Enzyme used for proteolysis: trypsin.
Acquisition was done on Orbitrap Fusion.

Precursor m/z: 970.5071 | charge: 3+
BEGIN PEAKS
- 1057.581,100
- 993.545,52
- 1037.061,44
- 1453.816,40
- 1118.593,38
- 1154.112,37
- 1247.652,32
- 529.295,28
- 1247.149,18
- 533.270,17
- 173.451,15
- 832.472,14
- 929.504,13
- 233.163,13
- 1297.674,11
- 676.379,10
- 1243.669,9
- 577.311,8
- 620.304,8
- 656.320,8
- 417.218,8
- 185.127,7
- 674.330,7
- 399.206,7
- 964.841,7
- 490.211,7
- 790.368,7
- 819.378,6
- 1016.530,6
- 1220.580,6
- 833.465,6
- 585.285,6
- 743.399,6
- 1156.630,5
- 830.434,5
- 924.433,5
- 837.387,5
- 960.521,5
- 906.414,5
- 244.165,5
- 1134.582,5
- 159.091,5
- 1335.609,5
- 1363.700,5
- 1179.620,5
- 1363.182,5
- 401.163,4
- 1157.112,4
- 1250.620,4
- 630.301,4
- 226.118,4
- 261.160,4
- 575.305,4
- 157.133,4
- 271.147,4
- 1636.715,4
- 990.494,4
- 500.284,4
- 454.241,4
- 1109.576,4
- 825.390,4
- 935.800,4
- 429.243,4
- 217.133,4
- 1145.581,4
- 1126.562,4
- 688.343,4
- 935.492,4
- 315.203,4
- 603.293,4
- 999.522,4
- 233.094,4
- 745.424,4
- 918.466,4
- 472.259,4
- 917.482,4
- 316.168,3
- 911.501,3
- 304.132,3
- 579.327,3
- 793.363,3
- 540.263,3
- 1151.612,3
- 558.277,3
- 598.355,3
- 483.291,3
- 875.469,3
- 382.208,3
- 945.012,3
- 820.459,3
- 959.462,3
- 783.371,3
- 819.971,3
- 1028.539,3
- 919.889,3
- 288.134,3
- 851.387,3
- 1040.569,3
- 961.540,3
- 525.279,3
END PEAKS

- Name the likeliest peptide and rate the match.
  LAMTWAYSPSYGKPLSVPQGVVGLMTR - 99%

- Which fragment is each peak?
  577.31: y5+ | 676.38: y6+ +V | 832.47: y8+ +GV | 960.52: y9+ +Q | 1057.58: y10+ +P | 529.30: y10++ | 1243.67: y12+ +SV | 1453.82: y14+ +PL | 819.97: y16++ +GK | 945.01: y18++ +SY | 993.55: y19++ +P | 1037.06: y20++ +S | 1118.59: y21++ +Y | 1154.11: y22++ +A | 1247.15: y23++ +W | 1297.67: y24++ +T | 1363.18: y25++ +M | 185.13: b2+ +LA | 316.17: b3+ +M | 417.22: b4+ +T | 603.29: b5+ +W | 674.33: b6+ +A | 837.39: b7+ +Y | 924.43: b8+ +S | 472.26: y9-NH3++ | 1028.54: y20-NH3++ | 1109.58: y21-H2O++ | 1145.58: y22-NH3++ | 399.21: b4-H2O+ | 585.29: b5-H2O+ | 656.32: b6-H2O+ | 819.38: b7-H2O+ | 906.41: b8-H2O+ | 918.47: b17-NH3++ | 157.13: a2+ | 964.84: p-NH3+++ | 226.12: internal PQ | 233.09: internal MT | 288.13: internal TW | 304.13: internal AMT | 382.21: internal VPQG | 490.21: internal AMTW | 533.27: internal PSYGK | 159.09: immonium W | 1247.65: y23++ isotope
Probable co-eluting peptide: FIYDSGSGLSVKADDNDEANFGPFDTEDDFLANAPK (4+, m/z 971.19): 244.17: y2+ | 261.16: b2+ | 315.20: y3+ | 429.24: y4+ | 500.28: y5+ | 1220.58: y11+ | 1335.61: y12+